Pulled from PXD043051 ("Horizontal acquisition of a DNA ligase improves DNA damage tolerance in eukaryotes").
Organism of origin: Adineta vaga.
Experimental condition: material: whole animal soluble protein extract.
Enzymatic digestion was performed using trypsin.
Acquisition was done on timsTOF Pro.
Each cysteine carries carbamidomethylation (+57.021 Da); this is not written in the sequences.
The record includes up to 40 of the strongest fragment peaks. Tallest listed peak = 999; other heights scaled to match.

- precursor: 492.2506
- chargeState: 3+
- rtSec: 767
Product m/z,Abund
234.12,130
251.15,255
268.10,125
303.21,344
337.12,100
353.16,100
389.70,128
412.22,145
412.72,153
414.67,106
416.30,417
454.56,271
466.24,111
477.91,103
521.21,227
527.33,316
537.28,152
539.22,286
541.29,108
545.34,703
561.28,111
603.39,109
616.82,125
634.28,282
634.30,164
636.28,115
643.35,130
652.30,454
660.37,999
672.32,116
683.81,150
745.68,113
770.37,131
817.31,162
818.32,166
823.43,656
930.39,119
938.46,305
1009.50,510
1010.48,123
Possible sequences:
#1 LHSQADYDEIKR (confidence 99%)
Mods: none
Calculated monoisotopic mass: 1473.7212 Da
Precursor error: +5.9 ppm
Bond coverage: 8 of 11
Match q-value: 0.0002
Neutral mass: 1473.730 Da
Residues the ladder does not order: L1-H2, S3-Q4, K11-R12
Peak labels: 303.21 y2+ +KR, 416.30 y3+ +I, 545.34 y4+ +E, 660.37 y5+ +D, 823.43 y6+ +Y, 412.22 y6++, 938.46 y7+ +D, 1009.50 y8+ +A, 251.15 b2+ +LH, 466.24 b4+ +SQ, 537.28 b5+ +A, 652.30 b6+ +D, 930.39 b8+ +YD, 527.33 y4-H2O+, 643.35 y5-NH3+, 672.32 y11-H2O++, 634.30 b6-H2O+, 521.21 b9-H2O++, 353.16 int HSQ, 412.72 y6++ isotope